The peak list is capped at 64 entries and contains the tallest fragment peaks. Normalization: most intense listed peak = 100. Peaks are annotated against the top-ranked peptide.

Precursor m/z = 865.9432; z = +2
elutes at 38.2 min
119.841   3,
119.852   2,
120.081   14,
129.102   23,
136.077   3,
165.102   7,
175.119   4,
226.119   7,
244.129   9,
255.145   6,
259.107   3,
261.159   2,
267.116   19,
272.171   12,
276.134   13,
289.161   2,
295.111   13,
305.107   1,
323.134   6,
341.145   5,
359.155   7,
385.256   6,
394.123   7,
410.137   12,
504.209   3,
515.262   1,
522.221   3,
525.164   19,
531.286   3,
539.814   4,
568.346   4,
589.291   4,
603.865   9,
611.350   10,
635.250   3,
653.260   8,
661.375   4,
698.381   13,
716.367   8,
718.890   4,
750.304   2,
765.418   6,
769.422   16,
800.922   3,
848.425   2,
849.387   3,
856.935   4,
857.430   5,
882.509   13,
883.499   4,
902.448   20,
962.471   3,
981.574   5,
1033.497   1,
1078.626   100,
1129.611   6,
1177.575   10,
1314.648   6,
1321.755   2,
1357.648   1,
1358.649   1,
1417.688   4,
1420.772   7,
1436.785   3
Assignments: {"175.119": "y1 +R", "272.171": "y2 +P", "385.256": "y3 +I", "611.350": "y5 +PE", "698.381": "y6 +S", "769.422": "y7 +A", "882.509": "y8 +L", "981.574": "y9 +V", "1078.626": "y10 +P", "539.814": "y10^2", "603.865": "y11^2 +K", "1321.755": "y12 +D", "661.375": "y12^2", "1436.785": "y13 +D", "718.890": "y13^2", "295.111": "b2 +MY", "410.137": "b3 +D", "525.164": "b4 +D", "653.260": "b5 +K", "750.304": "b6 +P", "849.387": "b7 +V", "962.471": "b8 +L", "1033.497": "b9 +A", "255.145": "y2-17", "635.250": "b5-18", "267.116": "a2", "856.935": "precursor-18^2", "857.430": "precursor-17^2", "244.129": "int(DK)", "359.155": "int(DDK)", "394.123": "int(YDD)", "522.221": "int(YDDK)", "136.077": "imm(Y)"}
Top candidate: MYDDKPVLASPEIPR (prob. 99%)
Formula: C77H123N19O24S
Backbone bonds with an ion: 12 of 14
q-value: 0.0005
Source protein: Uncharacterized protein (PSYICH_LOCUS6820, A0A9P0GC37)
Residues: 132-146
Species: Psylliodes chrysocephalus
Measured neutral mass: 1729.872 Da
Residues whose order the peaks leave open: M1-Y2, P11-E12

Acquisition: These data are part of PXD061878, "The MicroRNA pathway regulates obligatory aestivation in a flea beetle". Origin (species): Psylliodes chrysocephalus. Sample conditions: material: whole body, adult females (pool of 4). Peptides were generated by digestion with trypsin. Instrument used: Q Exactive. Fragmentation used: HCD.